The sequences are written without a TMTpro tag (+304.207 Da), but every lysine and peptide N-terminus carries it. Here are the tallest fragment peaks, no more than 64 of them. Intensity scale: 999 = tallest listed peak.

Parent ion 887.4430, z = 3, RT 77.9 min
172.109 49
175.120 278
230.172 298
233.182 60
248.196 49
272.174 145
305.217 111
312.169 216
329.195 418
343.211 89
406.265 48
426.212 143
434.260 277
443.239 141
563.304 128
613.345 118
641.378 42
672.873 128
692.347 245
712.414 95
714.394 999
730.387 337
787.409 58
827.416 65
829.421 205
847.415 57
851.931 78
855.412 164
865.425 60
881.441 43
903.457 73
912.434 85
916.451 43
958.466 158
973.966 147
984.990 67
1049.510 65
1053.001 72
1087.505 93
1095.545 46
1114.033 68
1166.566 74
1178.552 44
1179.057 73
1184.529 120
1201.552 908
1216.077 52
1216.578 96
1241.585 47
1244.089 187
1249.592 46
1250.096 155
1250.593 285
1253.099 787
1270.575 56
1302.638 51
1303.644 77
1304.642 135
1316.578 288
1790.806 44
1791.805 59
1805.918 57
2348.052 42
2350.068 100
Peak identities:
175.120,y1
329.195,y3
443.239,y4
613.345,y6
714.394,y7
829.421,y8
958.466,y9
1087.505,y10
1201.552,y11
1316.578,y12
1805.918,y14
903.457,y14++
984.990,y15++
1049.510,y16++
1114.033,y17++
434.260,b1
563.304,b2
692.347,b3
855.412,b4
912.434,b5
672.873,b6++
730.387,b7++
787.409,b8++
851.931,b9++
916.451,b10++
973.966,b11++
1053.001,b13++
1166.566,b15++
312.169,y3-NH3
426.212,y4-NH3
1184.529,y11-NH3
406.265,a1
827.416,a4
881.441,prec-H2O+++
305.217,intact tag
Candidates:
1. EEEYGKDNEEDTGLNPGR | firm
PTMs: only the fixed ones | Mass error: +8.0 ppm | Explained intensity: 66% | From protein: Receptor-type tyrosine-protein phosphatase zeta (Ptprz1, B9EKR1) | Residues: 430-447 | Species: Mus musculus | Observed mass: 2659.307 Da | Residues whose order the peaks leave open: P16-G17

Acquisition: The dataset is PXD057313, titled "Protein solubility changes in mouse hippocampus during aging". The sample was taken from Mus musculus. The study examines how protein solubility changes in the mouse hippocampus during aging, profiling soluble and insoluble protein fractions. Samples from different ages and fractions were labelled with 18-plex TMT, pooled, and fractionated by basic pH reverse phase chromatography, so each run holds all conditions. Sample details: run type: fraction series; material: hippocampus; fraction: 13. The peptides result from digestion with trypsin. The instrument was Orbitrap Exploris 480, and the fragmentation method was HCD.